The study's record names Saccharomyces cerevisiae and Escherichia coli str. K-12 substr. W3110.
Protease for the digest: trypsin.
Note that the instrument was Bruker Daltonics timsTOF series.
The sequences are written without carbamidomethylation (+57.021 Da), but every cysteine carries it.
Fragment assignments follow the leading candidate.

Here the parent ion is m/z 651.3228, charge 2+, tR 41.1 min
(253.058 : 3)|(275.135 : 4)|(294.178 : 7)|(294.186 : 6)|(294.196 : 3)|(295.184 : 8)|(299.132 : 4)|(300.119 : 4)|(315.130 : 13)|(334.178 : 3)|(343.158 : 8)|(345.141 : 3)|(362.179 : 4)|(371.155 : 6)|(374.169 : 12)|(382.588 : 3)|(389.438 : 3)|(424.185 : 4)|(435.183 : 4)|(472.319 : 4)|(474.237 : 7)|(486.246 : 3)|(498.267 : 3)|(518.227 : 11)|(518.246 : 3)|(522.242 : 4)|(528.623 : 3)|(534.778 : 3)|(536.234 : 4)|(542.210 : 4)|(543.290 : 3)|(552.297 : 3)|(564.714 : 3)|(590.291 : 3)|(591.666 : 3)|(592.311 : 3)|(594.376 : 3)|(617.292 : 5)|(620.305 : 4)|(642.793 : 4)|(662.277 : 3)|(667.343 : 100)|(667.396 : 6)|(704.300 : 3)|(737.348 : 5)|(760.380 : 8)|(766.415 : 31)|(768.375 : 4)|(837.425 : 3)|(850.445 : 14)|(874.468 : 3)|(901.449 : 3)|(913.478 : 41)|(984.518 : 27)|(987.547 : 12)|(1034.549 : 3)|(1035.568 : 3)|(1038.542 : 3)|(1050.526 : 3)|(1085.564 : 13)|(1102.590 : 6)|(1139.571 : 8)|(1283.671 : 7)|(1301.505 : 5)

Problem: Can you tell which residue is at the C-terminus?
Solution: Lysine, written K.

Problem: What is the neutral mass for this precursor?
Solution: 1300.631 Da, i.e. (m/z − 1.00728) × 2.

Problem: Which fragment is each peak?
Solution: 667.343 y5, 913.478 y7, 766.415 y6, 984.518 y8, 1085.564 y9, 374.169 int. PFE, 518.227 b5-18, 294.178 y2, 371.155 b4-18, 617.292 b6-18, 536.234 b5, 424.185 int. FEF, 300.119 b3-18, 534.778 y9-17^2, 334.178 y5^2, 543.290 y9^2

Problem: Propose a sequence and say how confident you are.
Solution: TDTAFVPFEFK 0.99

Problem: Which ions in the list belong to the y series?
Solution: y2, y5, y6, y7, y8 and y9.

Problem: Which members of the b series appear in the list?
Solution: b5.

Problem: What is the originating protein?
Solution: Glutamine-binding periplasmic protein (glnH, P0AEQ5, Escherichia coli), residues 31 to 41.

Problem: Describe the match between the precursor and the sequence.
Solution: theoretical_mz=651.3243; error=-2.2 ppm.